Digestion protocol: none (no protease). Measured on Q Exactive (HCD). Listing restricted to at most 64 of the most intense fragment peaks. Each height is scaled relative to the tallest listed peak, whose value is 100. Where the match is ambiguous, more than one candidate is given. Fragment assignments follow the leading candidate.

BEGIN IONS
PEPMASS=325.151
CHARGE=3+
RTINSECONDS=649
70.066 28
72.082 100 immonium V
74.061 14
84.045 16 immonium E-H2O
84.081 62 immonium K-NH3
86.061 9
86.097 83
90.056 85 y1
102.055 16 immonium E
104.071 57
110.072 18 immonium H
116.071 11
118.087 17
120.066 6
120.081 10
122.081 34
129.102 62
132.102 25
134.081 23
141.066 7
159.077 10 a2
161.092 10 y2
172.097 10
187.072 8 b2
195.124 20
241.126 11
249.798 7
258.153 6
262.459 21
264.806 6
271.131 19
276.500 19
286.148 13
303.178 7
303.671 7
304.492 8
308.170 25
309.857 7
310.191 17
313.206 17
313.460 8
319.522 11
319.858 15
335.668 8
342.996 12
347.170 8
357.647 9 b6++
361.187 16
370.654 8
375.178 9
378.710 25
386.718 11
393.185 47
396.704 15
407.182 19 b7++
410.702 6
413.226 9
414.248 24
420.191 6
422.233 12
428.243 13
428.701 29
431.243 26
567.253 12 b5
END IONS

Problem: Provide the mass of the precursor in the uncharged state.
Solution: It is 972.431 Da, since (m/z − 1.00728) × 3 gives that value.

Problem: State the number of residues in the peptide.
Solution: Length: 9 residues.

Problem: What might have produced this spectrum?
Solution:
* GEHDKM[+15.9949]VAA - 0.98

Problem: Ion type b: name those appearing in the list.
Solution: b2, b5, b6 and b7.

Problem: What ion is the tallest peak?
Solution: Ion: immonium V. m/z: 72.082. Corresponds to the immonium ion of valine.

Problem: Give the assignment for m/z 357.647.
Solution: The identity of the m/z 357.647 peak is b6++: the first 6 residues (GEHDKM), charge 2+.